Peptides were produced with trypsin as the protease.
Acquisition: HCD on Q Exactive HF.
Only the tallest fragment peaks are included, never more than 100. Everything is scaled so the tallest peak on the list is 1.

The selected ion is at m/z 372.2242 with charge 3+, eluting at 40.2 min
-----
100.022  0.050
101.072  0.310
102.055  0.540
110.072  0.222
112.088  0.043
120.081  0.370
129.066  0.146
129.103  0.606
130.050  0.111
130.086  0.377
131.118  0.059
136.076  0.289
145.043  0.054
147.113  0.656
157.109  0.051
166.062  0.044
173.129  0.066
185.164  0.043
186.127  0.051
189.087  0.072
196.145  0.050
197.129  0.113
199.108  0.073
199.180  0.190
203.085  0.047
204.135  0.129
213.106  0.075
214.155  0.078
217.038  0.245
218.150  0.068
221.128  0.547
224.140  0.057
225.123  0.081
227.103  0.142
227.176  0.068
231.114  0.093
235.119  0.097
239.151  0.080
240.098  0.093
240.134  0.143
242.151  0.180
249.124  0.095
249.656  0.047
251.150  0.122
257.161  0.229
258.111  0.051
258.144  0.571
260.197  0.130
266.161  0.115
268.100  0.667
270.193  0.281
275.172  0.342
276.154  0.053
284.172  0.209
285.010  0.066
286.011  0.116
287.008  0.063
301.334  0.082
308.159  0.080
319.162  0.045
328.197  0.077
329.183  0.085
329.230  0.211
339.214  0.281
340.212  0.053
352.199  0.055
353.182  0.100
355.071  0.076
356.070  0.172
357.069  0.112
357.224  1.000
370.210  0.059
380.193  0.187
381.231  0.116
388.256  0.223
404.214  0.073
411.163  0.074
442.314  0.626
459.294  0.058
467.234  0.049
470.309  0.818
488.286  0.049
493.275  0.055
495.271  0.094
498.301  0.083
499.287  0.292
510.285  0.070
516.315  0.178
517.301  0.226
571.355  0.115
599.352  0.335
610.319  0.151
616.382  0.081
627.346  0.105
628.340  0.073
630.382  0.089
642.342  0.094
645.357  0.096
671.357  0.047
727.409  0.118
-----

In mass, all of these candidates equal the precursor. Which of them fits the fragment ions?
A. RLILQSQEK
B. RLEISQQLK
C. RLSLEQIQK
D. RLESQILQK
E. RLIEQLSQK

RLSLEQIQK, candidate C. b and y ions with a match: 4 for A, 7 for B, 10 for C, 5 for D and 3 for E.

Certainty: 99%
Fragment matches: 101.072 is Q immonium, 102.055 is E immonium, 112.088 is R-NH3 immonium, 129.103 is y(1)-H2O, 130.086 is y(1)-NH3, 147.113 is y(1), 257.161 is y(2)-H2O, 258.144 is y(2)-NH3, 270.193 is b(2), 275.172 is y(2), 329.230 is a(3), 339.214 is b(3)-H2O, 357.224 is b(3), 370.210 is internal QIQ, 388.256 is y(3), 442.314 is a(4), 470.309 is b(4), 498.301 is y(4)-H2O, 499.287 is y(4)-NH3, 516.315 is y(4), 571.355 is a(5), 599.352 is b(5), 627.346 is y(5)-H2O, 645.357 is y(5), 727.409 is b(6)